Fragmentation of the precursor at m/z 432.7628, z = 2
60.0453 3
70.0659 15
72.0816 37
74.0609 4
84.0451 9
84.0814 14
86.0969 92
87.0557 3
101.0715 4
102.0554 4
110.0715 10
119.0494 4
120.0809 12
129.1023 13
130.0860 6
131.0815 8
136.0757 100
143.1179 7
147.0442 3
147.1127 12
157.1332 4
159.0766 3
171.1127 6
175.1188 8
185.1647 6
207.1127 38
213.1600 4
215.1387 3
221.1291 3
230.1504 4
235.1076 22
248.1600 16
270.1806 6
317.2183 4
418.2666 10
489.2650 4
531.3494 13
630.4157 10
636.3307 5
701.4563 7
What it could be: {"YAVLGLTK": "99%"}
Modified residues: none
Formula: C41H69N9O11
Theoretical neutral mass: 863.5117 Da
Explained intensity: 80%
Bonds covered: 6 of 7
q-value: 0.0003
Source protein: Xanthoxin dehydrogenase (LOC100786658, A0A0R4J4G7)
Location: 173-180
Protein's organism: Glycine max
Observed mass: 863.511 Da
Assignments: 72.08: immonium V; 74.06: immonium T; 84.08: immonium K-NH3; 86.10: immonium L/I; 129.10: y1-H2O; 130.09: y1-NH3; 136.08: immonium Y; 143.12: AV-CO internal; 147.11: y1; 171.11: AV internal; 185.16: VL-CO internal; 207.11: a2; 213.16: VL internal; 215.14: LT internal; 230.15: y2-H2O; 235.11: b2; 248.16: y2; 270.18: VLG internal; 418.27: y4; 531.35: y5; 630.42: y6; 701.46: y7

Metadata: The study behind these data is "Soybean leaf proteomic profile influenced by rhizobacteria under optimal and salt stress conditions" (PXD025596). Sample organism: Glycine max. The protease used was trypsin. Mass spectrometer used: Q Exactive HF.